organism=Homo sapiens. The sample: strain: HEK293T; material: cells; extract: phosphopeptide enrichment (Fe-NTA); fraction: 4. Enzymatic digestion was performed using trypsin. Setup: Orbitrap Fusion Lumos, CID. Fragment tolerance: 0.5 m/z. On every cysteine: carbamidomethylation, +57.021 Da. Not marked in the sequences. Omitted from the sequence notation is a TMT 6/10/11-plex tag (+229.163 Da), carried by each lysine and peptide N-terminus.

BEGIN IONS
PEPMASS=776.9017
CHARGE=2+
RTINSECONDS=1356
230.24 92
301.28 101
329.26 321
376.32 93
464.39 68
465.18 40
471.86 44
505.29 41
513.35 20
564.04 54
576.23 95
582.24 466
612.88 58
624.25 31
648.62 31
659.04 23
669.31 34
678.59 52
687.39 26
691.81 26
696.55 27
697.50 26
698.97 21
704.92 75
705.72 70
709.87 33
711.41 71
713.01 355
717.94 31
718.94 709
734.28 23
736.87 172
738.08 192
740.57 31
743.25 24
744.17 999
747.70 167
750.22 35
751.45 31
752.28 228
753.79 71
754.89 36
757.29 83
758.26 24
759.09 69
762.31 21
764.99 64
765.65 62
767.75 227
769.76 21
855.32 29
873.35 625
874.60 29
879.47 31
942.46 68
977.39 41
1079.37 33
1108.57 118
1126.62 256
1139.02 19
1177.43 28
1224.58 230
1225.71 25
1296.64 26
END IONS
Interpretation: VPSS[Phospho]PAEAEK (prob. 99%)
Monoisotopic mass: 1551.7951 Da
Share of listed intensity explained: 39%
Cleavages seen: 6 of 9
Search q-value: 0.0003
Source protein: Terminal uridylyltransferase 4 (TUT4, Q5TAX3)
Residues: 153-162
Organism: Homo sapiens
Observed mass: 1551.789 Da
Stretches of unproven order: P2-S3, P5-E7
Fragment assignments: a1+ = 301.28; b1+ = 329.26; y1+ = 376.32; y7-H3PO4++ = 471.86; y2+ = 505.29; b3+ = 513.35; y3+ = 576.23; b4-H3PO4+ = 582.24; y9++ = 612.88; y4-H2O+ = 687.39; precursor-H2O++ = 767.75; y6+ = 873.35; b7-H3PO4+ = 879.47; y7-H3PO4+ = 942.46; b7+ = 977.39; b9-H3PO4+ = 1079.37; y9-H3PO4+ = 1126.62; b9+ = 1177.43; y9+ = 1224.58; y9+ isotope = 1225.71